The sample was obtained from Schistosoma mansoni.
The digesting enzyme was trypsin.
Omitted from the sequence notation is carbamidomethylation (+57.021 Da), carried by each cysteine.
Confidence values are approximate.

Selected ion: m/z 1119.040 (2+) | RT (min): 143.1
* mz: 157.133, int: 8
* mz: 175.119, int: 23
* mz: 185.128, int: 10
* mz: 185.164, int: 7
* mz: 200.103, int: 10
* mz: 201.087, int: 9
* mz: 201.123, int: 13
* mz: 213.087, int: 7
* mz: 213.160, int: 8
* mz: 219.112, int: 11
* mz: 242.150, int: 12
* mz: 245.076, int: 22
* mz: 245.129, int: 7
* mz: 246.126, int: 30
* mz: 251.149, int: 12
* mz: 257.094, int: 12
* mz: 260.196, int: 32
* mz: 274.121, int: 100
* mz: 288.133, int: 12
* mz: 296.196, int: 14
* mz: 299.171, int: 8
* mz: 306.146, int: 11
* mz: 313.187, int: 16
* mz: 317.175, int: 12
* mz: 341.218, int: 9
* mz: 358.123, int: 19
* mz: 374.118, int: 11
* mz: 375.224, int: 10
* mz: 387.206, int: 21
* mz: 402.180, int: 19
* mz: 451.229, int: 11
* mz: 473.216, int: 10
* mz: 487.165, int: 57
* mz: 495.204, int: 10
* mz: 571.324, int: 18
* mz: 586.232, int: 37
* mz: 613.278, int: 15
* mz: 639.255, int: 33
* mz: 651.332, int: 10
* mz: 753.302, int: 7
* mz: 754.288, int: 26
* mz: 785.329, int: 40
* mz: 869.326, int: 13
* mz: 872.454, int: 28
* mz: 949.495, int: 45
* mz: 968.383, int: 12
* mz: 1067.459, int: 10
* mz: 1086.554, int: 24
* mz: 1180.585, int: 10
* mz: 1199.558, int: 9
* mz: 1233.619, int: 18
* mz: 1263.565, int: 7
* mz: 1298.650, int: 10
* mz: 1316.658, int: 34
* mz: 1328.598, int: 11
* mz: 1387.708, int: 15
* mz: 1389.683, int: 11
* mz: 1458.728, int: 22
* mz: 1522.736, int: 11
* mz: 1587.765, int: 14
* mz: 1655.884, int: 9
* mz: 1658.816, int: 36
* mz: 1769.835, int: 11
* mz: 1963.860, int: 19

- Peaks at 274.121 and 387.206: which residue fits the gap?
  The gap equals 113.085 and corresponds to leucine or isoleucine (L/I), which has a residue mass of 113.084.

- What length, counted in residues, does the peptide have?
  Peptide length = 19 residues.

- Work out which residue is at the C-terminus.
  Lysine, written K.

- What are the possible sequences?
  ICIQAEAAM[+15.9949]FHGQLFEDLK (near certain, 99%)

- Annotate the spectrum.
  260.20 = y2 | 375.22 = y3 | 651.33 = y5 | 949.50 = y8 | 1086.55 = y9 | 1233.62 = y10 | 1522.74 = y13 | 274.12 = b2 | 387.21 = b3 | 1316.66 = y11-64 | 1458.73 = y13-64 | 1658.82 = y15-64 | 246.13 = a2 | 299.17 = internal GQL | 313.19 = internal IQA | 402.18 = internal CIQ | 473.22 = internal CIQA

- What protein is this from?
  Pyruvate kinase (A0A3Q0KH21), residues 393 to 411.

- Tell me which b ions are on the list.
  b2 and b3.